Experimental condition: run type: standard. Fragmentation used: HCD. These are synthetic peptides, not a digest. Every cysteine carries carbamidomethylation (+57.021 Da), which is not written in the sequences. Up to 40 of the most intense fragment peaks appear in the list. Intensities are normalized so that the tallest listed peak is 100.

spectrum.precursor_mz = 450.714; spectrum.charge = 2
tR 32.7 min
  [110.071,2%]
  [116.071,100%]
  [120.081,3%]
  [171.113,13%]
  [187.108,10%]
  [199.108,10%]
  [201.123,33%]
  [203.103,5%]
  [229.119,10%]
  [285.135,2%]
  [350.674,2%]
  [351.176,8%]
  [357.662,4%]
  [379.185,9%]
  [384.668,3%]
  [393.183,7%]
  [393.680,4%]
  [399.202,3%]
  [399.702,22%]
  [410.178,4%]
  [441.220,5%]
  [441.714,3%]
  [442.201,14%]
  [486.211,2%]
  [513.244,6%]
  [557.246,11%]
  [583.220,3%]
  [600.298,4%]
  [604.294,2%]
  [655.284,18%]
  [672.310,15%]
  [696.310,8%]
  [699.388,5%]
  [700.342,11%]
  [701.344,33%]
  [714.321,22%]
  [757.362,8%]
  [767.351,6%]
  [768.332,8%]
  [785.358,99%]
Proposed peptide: DIFHSNAP - high, 98%
Calculated monoisotopic mass: 899.4137 Da
Bond coverage: 4 of 7
Measured neutral mass: 899.413 Da
Residues the ladder does not order: D1-I2, F3-H4, S5-N6
Annotated peaks:
  [110.071,2%] "imm(H)"
  [116.071,100%] "y1"
  [120.081,3%] "imm(F)"
  [171.113,13%] "?"
  [187.108,10%] "y2"
  [199.108,10%] "?"
  [201.123,33%] "a2"
  [203.103,5%] "?"
  [229.119,10%] "b2"
  [285.135,2%] "int. FH"
  [350.674,2%] "?"
  [351.176,8%] "?"
  [357.662,4%] "b6(2+)"
  [379.185,9%] "?"
  [384.668,3%] "b7-17(2+)"
  [393.183,7%] "b7(2+)"
  [393.680,4%] "?"
  [399.202,3%] "?"
  [399.702,22%] "?"
  [410.178,4%] "int. HSNA"
  [441.220,5%] "?"
  [441.714,3%] "parent-18(2+)"
  [442.201,14%] "parent-17(2+)"
  [486.211,2%] "int. FHSN"
  [513.244,6%] "b4"
  [557.246,11%] "?"
  [583.220,3%] "?"
  [600.298,4%] "?"
  [604.294,2%] "?"
  [655.284,18%] "y6-17"
  [672.310,15%] "y6"
  [696.310,8%] "b6-18"
  [699.388,5%] "?"
  [700.342,11%] "?"
  [701.344,33%] "?"
  [714.321,22%] "b6"
  [757.362,8%] "a7"
  [767.351,6%] "b7-18"
  [768.332,8%] "b7-17"
  [785.358,99%] "b7"